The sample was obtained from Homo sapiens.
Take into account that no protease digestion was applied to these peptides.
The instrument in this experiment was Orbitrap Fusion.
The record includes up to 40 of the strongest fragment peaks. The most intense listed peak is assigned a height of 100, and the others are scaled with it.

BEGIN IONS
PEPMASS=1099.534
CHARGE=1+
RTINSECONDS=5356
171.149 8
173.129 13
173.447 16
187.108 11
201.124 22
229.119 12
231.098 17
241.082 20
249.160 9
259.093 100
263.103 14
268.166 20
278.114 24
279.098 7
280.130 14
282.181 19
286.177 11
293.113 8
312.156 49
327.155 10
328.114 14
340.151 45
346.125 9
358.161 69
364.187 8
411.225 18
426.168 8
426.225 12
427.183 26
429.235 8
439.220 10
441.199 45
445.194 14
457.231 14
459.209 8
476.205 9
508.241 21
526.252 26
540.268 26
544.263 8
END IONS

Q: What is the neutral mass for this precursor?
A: With 1.00728 as the proton mass, (m/z − 1.00728) × 1 = 1098.527 Da.

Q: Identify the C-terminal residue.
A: Phenylalanine, F.

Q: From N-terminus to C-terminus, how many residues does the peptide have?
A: Residues: 9.

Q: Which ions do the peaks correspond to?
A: y2 (280.13) | b2 (259.09) | b3 (358.16) | b4 (457.23) | b5 (544.26) | b4-H2O (439.22) | b5-H2O (526.25) | a2 (231.10) | a4 (429.24) | int. VVS-H2O (268.17) | int. VVS (286.18) | int. SLY (364.19)

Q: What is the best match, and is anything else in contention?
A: EEVVSLYNF (0.99)

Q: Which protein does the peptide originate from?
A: Laminin subunit alpha-5 (LAMA5, O15230), residues 2907 to 2915.

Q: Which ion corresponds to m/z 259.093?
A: The peak at m/z 259.093 is b2: the first 2 residues (EE), charge 1+.

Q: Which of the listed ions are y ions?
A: y2.